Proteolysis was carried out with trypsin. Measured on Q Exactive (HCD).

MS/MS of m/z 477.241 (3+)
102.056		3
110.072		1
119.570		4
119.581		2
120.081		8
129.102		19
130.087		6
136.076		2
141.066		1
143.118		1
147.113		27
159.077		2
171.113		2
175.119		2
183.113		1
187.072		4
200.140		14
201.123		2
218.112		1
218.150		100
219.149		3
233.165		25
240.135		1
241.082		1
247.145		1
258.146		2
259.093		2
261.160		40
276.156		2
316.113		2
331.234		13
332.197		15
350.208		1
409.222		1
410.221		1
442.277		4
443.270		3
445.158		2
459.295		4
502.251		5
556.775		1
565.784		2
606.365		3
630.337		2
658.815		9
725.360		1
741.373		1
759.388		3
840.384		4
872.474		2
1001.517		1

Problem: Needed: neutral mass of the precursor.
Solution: 1428.701 Da, found by subtracting 1.00728 from the m/z and multiplying the difference by 3.

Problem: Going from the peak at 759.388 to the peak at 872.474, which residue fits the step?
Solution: gap=113.086; residue=leucine or isoleucine (L/I); residue mass=113.084

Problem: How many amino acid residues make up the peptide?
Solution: Its length is 12 residues.

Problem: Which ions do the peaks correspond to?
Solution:
147.113 y1+
276.156 y2+
502.251 y4+
759.388 y6+
872.474 y7+
1001.517 y8+
565.784 y9++
658.815 y11++
171.113 b2+
129.102 y1-H2O+
130.087 y1-NH3+
258.146 y2-H2O+
741.373 y6-H2O+
556.775 y9-H2O++
143.118 a2+
102.056 Imm-E

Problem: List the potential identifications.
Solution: IGEEEIQ(+0.98)KPEEK [firm]